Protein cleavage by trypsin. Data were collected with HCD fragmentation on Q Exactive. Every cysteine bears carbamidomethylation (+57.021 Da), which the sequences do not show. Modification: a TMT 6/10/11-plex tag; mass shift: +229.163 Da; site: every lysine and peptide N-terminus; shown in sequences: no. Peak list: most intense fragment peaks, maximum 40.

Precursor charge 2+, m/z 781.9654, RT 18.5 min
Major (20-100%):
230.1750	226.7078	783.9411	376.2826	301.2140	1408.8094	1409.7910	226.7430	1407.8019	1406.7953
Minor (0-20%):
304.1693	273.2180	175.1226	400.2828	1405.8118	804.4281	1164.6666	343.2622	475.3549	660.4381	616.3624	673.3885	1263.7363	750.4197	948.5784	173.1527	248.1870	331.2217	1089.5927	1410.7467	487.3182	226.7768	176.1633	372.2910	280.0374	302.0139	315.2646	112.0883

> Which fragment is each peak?
230.1750 whole tag, 273.2180 a_1, 301.2140 b_1, 372.2910 a_2, 376.2826 y_1, 400.2828 b_2, 475.3549 y_2, 487.3182 b_3, 616.3624 b_4, 660.4381 y_4, 673.3885 b_5, 804.4281 b_6

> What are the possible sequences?
AVSEGMVGQVK, confident, 99%

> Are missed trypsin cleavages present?
Missed sites: 0.

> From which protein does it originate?
RuvB-like helicase (AT9943_LOCUS23344, A0A7G2FL66), residues 37 to 47 (not unique: other genes encoding it, 2).